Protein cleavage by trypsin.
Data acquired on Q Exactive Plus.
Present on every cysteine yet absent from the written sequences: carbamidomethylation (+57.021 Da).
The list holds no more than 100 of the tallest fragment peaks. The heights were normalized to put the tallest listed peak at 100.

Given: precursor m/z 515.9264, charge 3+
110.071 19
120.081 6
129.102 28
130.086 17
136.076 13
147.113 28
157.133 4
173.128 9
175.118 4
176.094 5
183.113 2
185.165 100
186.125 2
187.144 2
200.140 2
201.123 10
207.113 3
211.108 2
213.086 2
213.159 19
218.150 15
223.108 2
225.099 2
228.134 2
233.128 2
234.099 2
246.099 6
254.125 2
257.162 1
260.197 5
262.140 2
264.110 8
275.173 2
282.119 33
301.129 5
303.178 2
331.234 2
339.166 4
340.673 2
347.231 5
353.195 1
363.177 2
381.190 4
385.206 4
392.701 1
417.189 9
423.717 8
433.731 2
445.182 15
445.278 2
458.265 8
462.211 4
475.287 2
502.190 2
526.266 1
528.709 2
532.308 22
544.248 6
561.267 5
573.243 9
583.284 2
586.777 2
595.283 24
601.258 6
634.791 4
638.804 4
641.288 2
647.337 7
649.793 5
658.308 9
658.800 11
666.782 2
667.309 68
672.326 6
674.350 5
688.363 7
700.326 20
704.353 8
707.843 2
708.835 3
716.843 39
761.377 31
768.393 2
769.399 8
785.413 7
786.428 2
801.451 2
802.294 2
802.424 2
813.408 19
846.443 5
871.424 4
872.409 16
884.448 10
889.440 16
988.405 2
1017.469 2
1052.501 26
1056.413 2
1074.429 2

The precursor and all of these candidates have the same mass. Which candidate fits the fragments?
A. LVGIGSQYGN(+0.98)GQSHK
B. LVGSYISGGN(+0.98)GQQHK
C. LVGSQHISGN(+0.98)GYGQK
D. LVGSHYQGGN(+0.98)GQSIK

D fits best.

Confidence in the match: almost certain
Annotated peaks: 110.071: H immonium, 129.102: y1-H2O, 130.086: y1-NH3, 136.076: Y immonium, 147.113: y1, 173.128: SI-CO internal, 183.113: SI-H2O internal, 185.165: a2, 201.123: SI internal, 213.159: b2, 225.099: SH internal, 260.197: y2, 264.110: GSH-H2O internal, 282.119: GSH internal, 301.129: HY internal, 347.231: y3, 381.190: y8²⁺, 445.182: GSHY internal, 458.265: y4-NH3, 475.287: y4, 532.308: y5, 595.283: y11²⁺, 634.791: b13-H2O²⁺, 638.804: y12²⁺, 647.337: y6, 658.308: y13-H2O²⁺, 658.800: y13-NH3²⁺, 667.309: y13²⁺, 700.326: b14²⁺, 704.353: y7, 707.843: y14-H2O²⁺, 716.843: y14²⁺, 761.377: y8, 871.424: y9-H2O, 872.409: y9-NH3, 889.440: y9, 1052.501: y10